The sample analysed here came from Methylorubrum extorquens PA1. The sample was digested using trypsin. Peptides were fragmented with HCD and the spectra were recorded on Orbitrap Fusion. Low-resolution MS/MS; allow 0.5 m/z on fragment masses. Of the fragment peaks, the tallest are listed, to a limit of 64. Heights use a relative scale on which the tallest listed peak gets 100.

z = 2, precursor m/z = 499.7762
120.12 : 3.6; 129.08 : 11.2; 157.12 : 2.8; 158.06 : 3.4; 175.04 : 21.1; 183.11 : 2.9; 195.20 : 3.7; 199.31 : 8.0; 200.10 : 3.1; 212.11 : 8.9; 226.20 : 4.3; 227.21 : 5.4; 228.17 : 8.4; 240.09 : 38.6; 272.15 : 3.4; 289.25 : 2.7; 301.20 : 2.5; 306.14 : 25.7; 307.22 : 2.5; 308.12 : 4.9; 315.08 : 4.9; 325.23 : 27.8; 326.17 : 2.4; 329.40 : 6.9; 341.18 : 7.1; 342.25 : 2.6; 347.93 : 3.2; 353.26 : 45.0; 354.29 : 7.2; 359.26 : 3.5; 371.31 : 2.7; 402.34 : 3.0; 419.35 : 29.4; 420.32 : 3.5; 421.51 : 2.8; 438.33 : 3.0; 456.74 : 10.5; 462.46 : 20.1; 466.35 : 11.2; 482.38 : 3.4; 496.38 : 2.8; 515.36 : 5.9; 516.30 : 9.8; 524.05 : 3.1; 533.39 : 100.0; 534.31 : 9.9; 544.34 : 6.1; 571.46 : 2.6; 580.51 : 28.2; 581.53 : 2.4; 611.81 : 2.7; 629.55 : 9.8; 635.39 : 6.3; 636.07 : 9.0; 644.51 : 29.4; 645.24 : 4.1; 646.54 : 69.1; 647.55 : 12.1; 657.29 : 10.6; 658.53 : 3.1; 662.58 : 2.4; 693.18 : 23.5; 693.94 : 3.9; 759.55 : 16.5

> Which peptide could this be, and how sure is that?
  (pyro)-QQILNLMR (0.99)

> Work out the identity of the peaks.
533.39: y4
646.54: y5
353.26: b3
240.09: b2
419.35: y3
580.51: b5
325.23: a3
306.14: y2
175.04: y1
759.55: y6
647.55: y5 M+1
466.35: b4
534.31: y4 M+1
516.30: y4-NH3
212.11: a2
354.29: b3 M+1
420.32: y3 M+1
402.34: y3-NH3
289.25: y2-NH3
581.53: b5 M+1

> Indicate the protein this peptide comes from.
Endolytic murein transglycosylase (mltG, A0A1P8QKY2), residues 210 to 217 (other genes whose proteins hold it: 1).

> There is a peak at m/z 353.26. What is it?
The annotation at m/z 353.26 is b3, which stands for the first 3 residues (QQI), charge 1+.